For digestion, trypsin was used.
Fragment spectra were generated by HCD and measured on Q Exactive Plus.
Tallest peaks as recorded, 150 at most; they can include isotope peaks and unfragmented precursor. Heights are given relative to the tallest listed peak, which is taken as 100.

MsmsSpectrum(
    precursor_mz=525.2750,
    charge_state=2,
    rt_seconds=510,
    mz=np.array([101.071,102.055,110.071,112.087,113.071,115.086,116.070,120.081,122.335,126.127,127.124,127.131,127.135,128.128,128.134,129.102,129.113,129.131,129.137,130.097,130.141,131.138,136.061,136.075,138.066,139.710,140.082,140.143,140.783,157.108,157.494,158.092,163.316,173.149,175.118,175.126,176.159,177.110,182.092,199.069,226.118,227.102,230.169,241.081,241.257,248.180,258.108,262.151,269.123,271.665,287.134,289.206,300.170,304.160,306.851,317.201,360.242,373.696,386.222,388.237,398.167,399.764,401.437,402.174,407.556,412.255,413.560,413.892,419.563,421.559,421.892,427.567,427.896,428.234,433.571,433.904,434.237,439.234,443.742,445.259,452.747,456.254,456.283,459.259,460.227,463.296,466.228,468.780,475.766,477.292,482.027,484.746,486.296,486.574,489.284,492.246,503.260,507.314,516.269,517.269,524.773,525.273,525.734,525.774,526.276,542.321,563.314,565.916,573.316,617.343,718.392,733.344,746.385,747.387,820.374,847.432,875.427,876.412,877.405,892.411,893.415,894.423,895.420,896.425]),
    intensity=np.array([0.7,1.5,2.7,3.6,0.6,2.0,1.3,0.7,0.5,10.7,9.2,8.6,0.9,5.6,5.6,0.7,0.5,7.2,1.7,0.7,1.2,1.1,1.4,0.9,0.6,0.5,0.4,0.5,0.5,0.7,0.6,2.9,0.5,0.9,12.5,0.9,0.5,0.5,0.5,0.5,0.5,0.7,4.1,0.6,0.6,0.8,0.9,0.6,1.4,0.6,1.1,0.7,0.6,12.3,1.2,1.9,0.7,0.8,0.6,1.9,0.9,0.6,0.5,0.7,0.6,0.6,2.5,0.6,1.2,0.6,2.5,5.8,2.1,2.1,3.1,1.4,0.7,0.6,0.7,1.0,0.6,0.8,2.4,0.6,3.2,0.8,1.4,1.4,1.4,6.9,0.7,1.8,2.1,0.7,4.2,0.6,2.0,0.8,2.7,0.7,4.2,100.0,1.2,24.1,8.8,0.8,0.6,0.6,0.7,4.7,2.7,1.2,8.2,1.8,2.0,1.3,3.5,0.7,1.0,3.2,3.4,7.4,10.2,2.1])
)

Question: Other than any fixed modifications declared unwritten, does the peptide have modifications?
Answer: Yes. What should be reported: a TMT 6/10/11-plex tag on the N-terminus.

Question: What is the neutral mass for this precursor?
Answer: Subtract 1.00728 from the m/z and multiply the result by 2: 1048.535 Da.

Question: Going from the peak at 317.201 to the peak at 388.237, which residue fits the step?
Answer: It works out to 71.036, which fits alanine (A) (residue mass 71.037).

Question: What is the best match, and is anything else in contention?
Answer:
#1 (tmt)-SATQEER [fairly high, 95%]

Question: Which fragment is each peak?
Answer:
parent++ 525.273
parent++ iso1 525.774
y1 175.118
y2 304.160
reporter 126.127
reporter 127.124
parent++ iso2 526.276
reporter 127.131
b5 746.385
reporter 129.131
reporter 128.134
reporter 128.128
b4 617.343
b3 489.284
whole tag 230.169
imm. R-NH3 112.087
b6 875.427
y1-NH3 158.092
a5 718.392
parent-H2O++ 516.269
b1 317.201
b2 388.237
b5 iso1 747.387
reporter 129.137
imm. E 102.055
a6 847.432
y6 733.344
reporter 130.141
y2-NH3 287.134
reporter 131.138
reporter 127.135
a2 360.242
imm. Q 101.071
y1-H2O 157.108
a1 289.206
imm. R 129.113

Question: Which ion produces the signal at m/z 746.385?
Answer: The peak at m/z 746.385 is the ion b5, which here means the first 5 residues (SATQE), charge 1+.

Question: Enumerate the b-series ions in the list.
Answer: b1, b2, b3, b4, b5 and b6.

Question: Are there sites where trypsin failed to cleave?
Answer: Missed sites: 0.

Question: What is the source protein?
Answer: Elongation factor RNA polymerase II (ell, Q6PEG4), residues 416 to 422.